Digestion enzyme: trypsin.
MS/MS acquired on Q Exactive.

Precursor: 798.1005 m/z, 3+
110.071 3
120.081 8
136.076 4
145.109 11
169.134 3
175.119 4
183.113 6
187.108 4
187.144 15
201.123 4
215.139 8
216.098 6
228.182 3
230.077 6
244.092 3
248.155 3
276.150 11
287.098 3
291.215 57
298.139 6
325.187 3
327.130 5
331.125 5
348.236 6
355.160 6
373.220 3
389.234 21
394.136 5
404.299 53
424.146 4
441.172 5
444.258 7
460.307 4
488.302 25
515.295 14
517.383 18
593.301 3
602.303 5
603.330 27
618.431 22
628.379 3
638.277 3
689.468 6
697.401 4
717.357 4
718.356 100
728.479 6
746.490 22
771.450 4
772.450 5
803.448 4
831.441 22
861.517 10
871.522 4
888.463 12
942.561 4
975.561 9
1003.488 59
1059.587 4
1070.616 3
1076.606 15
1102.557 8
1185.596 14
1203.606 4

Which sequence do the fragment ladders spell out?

Precursor: m/z 798.1005; charge: 3+; neutral mass: 2391.280 Da.

The y series is read from the C-terminus and starts from water plus a proton (19.018):
y1 291.215: +272.197 = K(+144.10)
y2 404.299: +113.084 = L/I
y3 517.383: +113.084 = L/I
y4 618.431: +101.048 = T
y5 689.468: +71.037 = A
y6 746.490: +57.022 = G
y7 861.517: +115.027 = D
y8 975.561: +114.044 = N
y9 1076.606: +101.045 = T
Delta mass, final y ion to intact peptide (MH+): 1315.68 = residues not identified by this step

b series, read from the N-terminus, beginning at a proton (1.007):
b1 276.150: +275.143 = M with the terminal +144.10
b2 389.234: +113.084 = L/I
b3 488.302: +99.068 = V
b4 603.330: +115.028 = D
b5 718.356: +115.026 = D
b6 831.441: +113.085 = L/I
b7 888.463: +57.022 = G
b8 1003.488: +115.025 = D
b9 1102.557: +99.069 = V
b10 1203.606: +101.049 = T

Given the precursor mass, the b ion at 1203.606 and the y ion at 1076.606 break bonds that are 113.08 apart: L/I

Assigned peptide (itraq4)-MLVDDIGDVTITNDGATILK(itraq4), theoretical mass 2391.281 Da. Caveat: nothing in these steps tells L from I.

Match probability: 99%
Peak identities: y1+ (291.215), y2+ (404.299), y3+ (517.383), y4+ (618.431), y5+ (689.468), y6+ (746.490), y7+ (861.517), y8+ (975.561), y9+ (1076.606), b1+ (276.150), b2+ (389.234), b3+ (488.302), b4+ (603.330), b5+ (718.356), b6+ (831.441), b7+ (888.463), b8+ (1003.488), b9+ (1102.557), b10+ (1203.606), y6-H2O+ (728.479), y9-NH3+ (1059.587), b10-H2O+ (1185.596), a1+ (248.155), a3+ (460.307), a6+ (803.448), internal-VT-H2O (183.113), internal-TI-CO (187.144), internal-VT (201.123), internal-TI (215.139), internal-TN (216.098), internal-ND (230.077), internal-DGA (244.092), internal-NDG (287.098), internal-TND (331.125), intact tag (145.109)